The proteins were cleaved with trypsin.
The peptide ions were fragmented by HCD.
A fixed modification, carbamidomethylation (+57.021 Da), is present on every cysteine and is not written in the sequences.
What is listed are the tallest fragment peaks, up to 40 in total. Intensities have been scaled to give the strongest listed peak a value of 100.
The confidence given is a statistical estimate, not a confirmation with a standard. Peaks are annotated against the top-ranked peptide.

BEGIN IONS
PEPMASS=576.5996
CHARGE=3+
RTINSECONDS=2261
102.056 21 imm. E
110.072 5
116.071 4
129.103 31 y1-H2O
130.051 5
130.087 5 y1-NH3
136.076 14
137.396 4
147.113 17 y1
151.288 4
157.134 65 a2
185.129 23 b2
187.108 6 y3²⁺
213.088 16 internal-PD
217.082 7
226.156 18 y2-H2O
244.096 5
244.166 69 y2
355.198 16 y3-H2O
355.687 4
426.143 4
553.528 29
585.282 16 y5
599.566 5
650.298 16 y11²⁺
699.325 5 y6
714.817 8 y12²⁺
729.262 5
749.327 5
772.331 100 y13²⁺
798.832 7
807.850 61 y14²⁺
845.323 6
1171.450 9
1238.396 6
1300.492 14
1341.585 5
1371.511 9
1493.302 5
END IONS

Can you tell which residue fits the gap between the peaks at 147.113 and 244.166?
The step is 97.053; proline (P) has residue mass 97.053 and matches it.

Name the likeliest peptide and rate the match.
LAN[Deamidated]EERDAENPDEPK, high, 99%